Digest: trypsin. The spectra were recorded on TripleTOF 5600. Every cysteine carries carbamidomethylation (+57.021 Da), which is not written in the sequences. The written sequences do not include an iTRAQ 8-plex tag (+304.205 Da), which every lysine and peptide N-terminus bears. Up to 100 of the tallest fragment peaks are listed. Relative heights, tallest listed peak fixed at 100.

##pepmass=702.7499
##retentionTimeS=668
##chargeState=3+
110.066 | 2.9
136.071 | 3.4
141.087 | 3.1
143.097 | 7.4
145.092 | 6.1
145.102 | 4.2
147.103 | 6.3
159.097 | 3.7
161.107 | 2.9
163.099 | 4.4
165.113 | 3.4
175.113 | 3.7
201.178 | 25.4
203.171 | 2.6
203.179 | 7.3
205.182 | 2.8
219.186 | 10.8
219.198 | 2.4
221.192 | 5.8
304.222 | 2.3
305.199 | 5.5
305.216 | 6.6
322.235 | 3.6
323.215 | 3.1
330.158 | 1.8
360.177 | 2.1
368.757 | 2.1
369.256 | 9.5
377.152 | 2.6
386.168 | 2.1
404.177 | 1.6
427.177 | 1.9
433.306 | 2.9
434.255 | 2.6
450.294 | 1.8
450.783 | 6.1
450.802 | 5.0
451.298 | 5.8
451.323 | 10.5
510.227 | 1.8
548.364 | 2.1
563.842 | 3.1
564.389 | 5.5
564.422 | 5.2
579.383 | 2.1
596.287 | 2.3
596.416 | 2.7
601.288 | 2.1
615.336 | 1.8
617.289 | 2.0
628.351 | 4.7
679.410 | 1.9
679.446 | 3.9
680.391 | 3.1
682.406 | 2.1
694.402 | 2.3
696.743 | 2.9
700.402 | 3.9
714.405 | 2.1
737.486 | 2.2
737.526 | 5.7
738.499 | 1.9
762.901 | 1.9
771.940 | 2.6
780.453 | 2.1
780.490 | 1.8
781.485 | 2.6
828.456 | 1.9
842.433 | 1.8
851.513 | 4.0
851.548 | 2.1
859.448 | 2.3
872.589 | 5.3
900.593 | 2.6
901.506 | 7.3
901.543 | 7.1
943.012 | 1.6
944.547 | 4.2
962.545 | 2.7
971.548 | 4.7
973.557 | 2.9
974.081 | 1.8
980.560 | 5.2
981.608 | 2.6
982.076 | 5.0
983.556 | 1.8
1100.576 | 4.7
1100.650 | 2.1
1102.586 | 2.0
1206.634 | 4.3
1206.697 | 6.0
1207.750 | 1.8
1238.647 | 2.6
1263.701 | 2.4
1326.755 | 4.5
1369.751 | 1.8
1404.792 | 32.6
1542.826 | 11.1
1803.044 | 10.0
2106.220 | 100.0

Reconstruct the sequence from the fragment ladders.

Precursor m/z 702.7499 at 3+ works out to 2105.228 Da neutral mass.

y series, read from the C-terminus, beginning at water plus a proton (19.018):
y1 451.323: +432.305 = K(+304.21)
y ion 780.490: +329.167 = an open gap
y ion 851.513: +71.023 = A
y ion 980.560: +129.047 = E
Last y ion to whole peptide (MH+): 1125.68 = an open gap

b series read N-terminus first; origin at a proton (1.007):
b1 737.526: +736.519 = K(+304.21) with the terminal +304.21
b2 900.593: +163.067 = Y
b ion 1326.755: +426.162 = an open gap
b ion 1542.826: +216.071 = a mass that would fit D + T, or E + S
Final b -> MH+ less water: 545.40 = a mass that would fit K(+304.21) + L/I

From b 900.593, y 980.560 and the neutral mass: 226.09 = a mass that would fit E + P
From b 1542.826, y 451.323 and the neutral mass: 113.09 = L/I

Result: KY[226.09 Da]EA[216.071 Da]LK, incomplete where a mass is shown. Each L may be isoleucine.

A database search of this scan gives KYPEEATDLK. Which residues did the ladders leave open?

- PE: calculated 226.095, observed 226.09
- TD: calculated 216.075, observed 216.071
Total: 2105.214 Da calculated, 2105.228 Da from the precursor.

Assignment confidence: 0.99
Fragment annotation: y1 +K (451.323), y4 +TDL (780.490), y5 +A (851.513), y6 +E (980.560), y8 +PE (1206.634), b1 +K (737.526), b1++ (369.256), b2 +Y (900.593), b4++ +PE (563.842), b5++ +E (628.351), b6 +A (1326.755), b7++ +T (714.405), b8 +D (1542.826), b9++ +L (828.456), y1-H2O (433.306), y6-H2O (962.545), b8-H2O++ (762.901), a2 (872.589), parent-H2O+++ (696.743), parent (2106.220), tag ion (305.216)